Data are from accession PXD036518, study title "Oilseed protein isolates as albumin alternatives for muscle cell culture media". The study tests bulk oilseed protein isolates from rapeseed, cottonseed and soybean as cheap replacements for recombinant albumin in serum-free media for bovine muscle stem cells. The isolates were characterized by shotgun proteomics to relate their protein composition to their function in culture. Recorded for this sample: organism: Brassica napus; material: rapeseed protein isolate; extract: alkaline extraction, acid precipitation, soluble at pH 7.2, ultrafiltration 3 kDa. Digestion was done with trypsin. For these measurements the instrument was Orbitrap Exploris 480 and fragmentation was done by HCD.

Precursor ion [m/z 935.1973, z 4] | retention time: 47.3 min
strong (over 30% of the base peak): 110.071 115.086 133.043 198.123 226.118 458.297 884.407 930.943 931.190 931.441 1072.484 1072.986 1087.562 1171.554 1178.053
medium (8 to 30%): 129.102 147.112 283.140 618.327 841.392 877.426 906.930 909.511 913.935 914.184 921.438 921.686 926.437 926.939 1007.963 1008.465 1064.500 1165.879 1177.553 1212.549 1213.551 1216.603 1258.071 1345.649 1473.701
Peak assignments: y1 +K (147.112), y4 +PTL (458.297), y5 +C(cam) (618.327), y7 +C(cam)V (877.426), y9 +PL (1087.562), y10 +E (1216.603), y11 +E (1345.649), y12 +Q (1473.701), y29(3+) (1171.554), b2 +PQ (226.118), b3 +G (283.140), b17(2+) (1007.963), b18(2+) +L (1064.500), b21(3+) +HQE (841.392), b22(3+) +E (884.407), y1-H2O (129.102), a2 (198.123), prec-NH3(4+) (930.943), imm(H) (110.071), imm(C(cam)) (133.043), prec-NH3(4+)+i (931.190), prec-NH3(4+)+2i (931.441), b17(2+)+i (1008.465)
Shortlist:
  PQGPQQRPPLLQQC(cam)C(cam)N(-nh3)ELHQEEPLC(cam)VC(cam)PTLK, probability 10%
  PQGPQQRPPLLQ(-nh3)QC(cam)C(cam)NELHQEEPLC(cam)VC(cam)PTLK, probability 5%
  PQGPQQRPPLLQQ(-nh3)C(cam)C(cam)NELHQEEPLC(cam)VC(cam)PTLK, probability 5%
  PQGPQ(-nh3)QRPPLLQQC(cam)C(cam)NELHQEEPLC(cam)VC(cam)PTLK, probability 5%
Same sequence; the site is what is uncertain.